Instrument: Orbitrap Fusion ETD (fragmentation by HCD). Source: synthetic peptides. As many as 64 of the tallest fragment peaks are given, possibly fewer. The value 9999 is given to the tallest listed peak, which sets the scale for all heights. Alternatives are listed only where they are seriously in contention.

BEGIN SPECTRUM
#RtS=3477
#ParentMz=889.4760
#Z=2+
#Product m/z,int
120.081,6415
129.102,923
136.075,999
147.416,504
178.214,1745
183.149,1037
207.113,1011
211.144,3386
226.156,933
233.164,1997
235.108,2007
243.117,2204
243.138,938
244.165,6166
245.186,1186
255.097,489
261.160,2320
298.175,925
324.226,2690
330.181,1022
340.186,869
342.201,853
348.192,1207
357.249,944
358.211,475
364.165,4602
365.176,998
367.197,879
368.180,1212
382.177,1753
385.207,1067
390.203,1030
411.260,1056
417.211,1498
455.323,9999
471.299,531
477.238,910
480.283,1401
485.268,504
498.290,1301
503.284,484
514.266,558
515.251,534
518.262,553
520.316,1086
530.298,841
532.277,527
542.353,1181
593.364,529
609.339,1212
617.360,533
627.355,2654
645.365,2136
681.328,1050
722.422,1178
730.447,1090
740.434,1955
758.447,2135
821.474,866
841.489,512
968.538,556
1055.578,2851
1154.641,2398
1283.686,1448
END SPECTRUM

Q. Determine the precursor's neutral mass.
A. 1776.937 Da, found by subtracting 1.00728 from the m/z and multiplying the difference by 2.

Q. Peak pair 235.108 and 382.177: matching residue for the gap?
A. Observed 147.069, residue mass 147.068, matched to phenylalanine (F).

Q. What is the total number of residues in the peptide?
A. Number of residues: 15.

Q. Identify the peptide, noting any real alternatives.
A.
* FSFLEVSFTTVYIPK (confident)

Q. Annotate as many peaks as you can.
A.
  120.081 imm(F)
  129.102 y1-H2O
  136.075 imm(Y)
  207.113 a2
  226.156 y2-H2O
  235.108 b2
  244.165 y2
  330.181 internal SFL-H2O
  342.201 internal LEV
  348.192 internal SFL
  357.249 y3
  364.165 b3-H2O
  382.177 b3
  390.203 internal FLE
  477.238 internal SFLE
  503.284 y4-NH3
  520.316 y4
  821.474 y7
  968.538 y8
  1055.578 y9
  1154.641 y10
  1283.686 y11